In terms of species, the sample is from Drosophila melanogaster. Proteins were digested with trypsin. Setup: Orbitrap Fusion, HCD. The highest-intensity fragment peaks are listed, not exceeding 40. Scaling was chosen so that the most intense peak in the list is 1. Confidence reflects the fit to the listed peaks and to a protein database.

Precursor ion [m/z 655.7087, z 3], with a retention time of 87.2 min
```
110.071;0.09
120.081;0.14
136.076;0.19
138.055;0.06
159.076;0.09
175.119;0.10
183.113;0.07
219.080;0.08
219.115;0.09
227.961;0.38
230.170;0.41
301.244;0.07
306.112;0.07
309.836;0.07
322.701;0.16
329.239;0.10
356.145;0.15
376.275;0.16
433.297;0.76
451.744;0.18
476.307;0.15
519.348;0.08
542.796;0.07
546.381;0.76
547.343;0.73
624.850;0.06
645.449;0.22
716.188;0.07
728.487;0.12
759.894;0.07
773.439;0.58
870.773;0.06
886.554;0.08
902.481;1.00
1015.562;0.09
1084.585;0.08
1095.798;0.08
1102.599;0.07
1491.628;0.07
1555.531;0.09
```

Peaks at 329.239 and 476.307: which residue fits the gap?
The peaks are 147.068 apart, matching phenylalanine (F) with residue mass 147.068.

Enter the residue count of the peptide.
The peptide has 14 residues.

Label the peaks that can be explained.
y(1) +K(tmt)	376.28
y(2) +G	433.30
y(3) +L	546.38
y(4) +V	645.45
b(1) +(tmt)-V	329.24
b(2) +F	476.31
b(3) +A	547.34
b(5) +PE	773.44
b(6) +E	902.48
b(7) +I	1015.56
b(8) +S	1102.60
y(5)-CH4SO	728.49
y(7)-CH4SO	886.55
b(8)-H2O	1084.59
a(1)	301.24
a(3)	519.35
int(SA)	159.08
int(AM(ox))	219.08
int(SAM(ox))	306.11
int(PEE)	356.15
imm. F	120.08
cleaved tag	230.17

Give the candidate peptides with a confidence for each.
* (tmt)-VFAPEEISAM(ox)VLGK(tmt): 99%

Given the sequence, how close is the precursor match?
The calculated m/z is 655.7092, so the error is -0.8 ppm.